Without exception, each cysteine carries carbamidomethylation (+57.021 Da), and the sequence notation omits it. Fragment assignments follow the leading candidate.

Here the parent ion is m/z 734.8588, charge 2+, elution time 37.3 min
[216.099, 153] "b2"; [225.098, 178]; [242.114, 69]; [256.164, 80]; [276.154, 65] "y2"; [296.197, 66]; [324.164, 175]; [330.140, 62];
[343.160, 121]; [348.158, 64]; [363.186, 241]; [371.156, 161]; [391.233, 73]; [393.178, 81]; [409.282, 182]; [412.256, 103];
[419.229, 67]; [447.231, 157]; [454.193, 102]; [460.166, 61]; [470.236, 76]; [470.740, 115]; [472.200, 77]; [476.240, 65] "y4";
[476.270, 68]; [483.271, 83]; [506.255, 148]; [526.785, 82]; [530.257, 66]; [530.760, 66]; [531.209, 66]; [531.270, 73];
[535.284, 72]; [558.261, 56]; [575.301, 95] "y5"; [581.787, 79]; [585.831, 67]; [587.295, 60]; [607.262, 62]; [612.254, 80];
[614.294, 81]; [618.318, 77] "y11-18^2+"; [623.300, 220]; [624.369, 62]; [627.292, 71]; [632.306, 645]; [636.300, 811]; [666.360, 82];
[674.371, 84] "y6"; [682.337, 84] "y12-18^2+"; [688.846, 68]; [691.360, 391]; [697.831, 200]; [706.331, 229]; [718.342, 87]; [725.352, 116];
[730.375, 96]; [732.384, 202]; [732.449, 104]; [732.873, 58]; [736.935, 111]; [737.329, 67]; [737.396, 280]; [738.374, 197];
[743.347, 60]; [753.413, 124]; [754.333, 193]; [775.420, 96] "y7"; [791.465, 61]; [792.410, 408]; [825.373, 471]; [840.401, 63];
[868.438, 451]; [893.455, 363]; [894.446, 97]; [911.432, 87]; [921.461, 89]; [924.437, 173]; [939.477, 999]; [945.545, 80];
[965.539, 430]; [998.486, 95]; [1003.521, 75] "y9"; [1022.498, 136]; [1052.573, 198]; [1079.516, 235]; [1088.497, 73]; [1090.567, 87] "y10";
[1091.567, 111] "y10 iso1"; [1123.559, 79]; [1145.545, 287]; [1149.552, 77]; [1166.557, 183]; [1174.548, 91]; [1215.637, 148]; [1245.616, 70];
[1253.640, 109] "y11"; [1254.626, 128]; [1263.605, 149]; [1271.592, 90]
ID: SQYSDLTVVEAEK, 90%
PTMs: none
Molecular formula: C63H101N15O25
Calculated monoisotopic mass: 1467.7093 Da
Backbone bonds with an ion: 8 of 12
Order not fixed by the main ion series: S1-Q2, D5-L6, E10-A11, E12-K13

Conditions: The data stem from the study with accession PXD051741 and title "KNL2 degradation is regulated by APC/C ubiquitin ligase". Organism: Arabidopsis thaliana. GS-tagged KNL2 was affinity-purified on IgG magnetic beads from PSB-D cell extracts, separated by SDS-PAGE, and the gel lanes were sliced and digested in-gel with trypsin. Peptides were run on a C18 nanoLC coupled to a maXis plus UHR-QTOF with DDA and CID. Sample conditions: extract: IgG bead affinity purification, in-gel tryptic digest. The peptides result from digestion with trypsin. The data come from maXis.